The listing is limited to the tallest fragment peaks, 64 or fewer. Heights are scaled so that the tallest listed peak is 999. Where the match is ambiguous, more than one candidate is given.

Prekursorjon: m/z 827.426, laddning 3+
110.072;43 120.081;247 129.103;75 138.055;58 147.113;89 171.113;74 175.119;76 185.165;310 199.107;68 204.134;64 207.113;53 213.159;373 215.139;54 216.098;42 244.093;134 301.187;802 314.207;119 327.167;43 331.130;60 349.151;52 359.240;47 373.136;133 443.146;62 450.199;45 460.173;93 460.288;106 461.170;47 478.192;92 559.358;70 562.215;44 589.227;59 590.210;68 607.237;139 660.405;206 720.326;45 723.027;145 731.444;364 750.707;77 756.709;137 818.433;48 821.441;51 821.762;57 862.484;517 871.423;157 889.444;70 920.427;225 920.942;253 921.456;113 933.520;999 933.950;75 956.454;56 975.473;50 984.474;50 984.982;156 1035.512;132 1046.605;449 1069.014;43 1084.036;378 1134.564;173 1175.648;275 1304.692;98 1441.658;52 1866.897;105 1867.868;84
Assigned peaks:
147.113	y1
204.134	y2
301.187	y3
956.454	y9
871.423	y16++
920.942	y17++
984.982	y18++
1035.512	y19++
1084.036	y20++
723.027	y20+++
1134.564	y21++
756.709	y21+++
213.159	b2
314.207	b3
129.103	y1-H2O
185.165	a2
821.762	prec-NH3+++
327.167	int. PTQ
Peptide: VLTPTQVMNRPSSISWD[Dehydrated]GLDPGK
Posterior probability: 0.15
Not ruled out: VLTPTQVMNRPSSISWDGLD[Dehydrated]PGK, probability 0.15
The fragments leave the site open.

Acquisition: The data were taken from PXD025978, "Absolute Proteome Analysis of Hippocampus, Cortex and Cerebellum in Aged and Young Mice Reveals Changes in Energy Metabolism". Sample from Mus musculus. Proteolytic enzyme: trypsin. How were the spectra acquired? On Q Exactive HF, using HCD.